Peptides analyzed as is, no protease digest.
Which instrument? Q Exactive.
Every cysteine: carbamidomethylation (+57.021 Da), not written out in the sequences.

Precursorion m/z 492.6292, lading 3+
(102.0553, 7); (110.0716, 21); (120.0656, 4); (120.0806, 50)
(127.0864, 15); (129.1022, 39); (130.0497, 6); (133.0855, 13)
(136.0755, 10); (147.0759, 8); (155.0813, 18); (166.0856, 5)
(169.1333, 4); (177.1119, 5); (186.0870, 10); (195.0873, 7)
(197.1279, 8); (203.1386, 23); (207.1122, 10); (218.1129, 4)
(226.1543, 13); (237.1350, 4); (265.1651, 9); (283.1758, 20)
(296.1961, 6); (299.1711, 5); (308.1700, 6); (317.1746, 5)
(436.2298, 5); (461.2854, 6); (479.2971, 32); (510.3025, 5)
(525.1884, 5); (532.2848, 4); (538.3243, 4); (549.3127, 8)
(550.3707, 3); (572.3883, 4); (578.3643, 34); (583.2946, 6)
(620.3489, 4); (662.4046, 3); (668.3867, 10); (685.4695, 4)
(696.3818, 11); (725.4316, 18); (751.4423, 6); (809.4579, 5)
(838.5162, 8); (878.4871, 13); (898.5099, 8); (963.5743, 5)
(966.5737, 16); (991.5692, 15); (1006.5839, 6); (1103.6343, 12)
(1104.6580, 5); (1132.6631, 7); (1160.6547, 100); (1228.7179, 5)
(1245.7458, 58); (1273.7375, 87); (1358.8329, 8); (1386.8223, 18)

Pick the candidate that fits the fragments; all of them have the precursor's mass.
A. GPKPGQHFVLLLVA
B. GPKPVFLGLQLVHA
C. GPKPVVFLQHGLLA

C, namely GPKPVVFLQHGLLA. b and y ions that find a matching peak: 3 for A, 4 for B and 15 for C.

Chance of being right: 0.99
Peak annotations:
| m/z | ion |
|---|---|
| 1160.6547 | b11+ |
| 1273.7375 | b12+ |
| 1245.7458 | a12+ |
| 120.0806 | Imm-F |
| 578.3643 | b6+ |
| 479.2971 | b5+ |
| 203.1386 | y2+ |
| 110.0716 | Imm-H |
| 283.1758 | b3+ |
| 725.4316 | b7+ |
| 1386.8223 | b13+ |
| 155.0813 | b2+ |
| 966.5737 | b9+ |
| 127.0864 | a2+ |
| 133.0855 | b3-H2O++ |
| 226.1543 | int PK |
| 1103.6343 | b10+ |
| 265.1651 | b3-H2O+ |
| 197.1279 | int PV |
| 898.5099 | y8+ |
| 1358.8329 | a13+ |
| 838.5162 | b8+ |
| 1132.6631 | a11+ |
| 195.0873 | int HG |
| 751.4423 | y7+ |
| 461.2854 | b5-H2O+ |
| 308.1700 | int HGL |
| 296.1961 | int PVV |
| 510.3025 | y5+ |
| 436.2298 | int LQHG |
| 169.1333 | int PV-CO |
| 550.3707 | a6+ |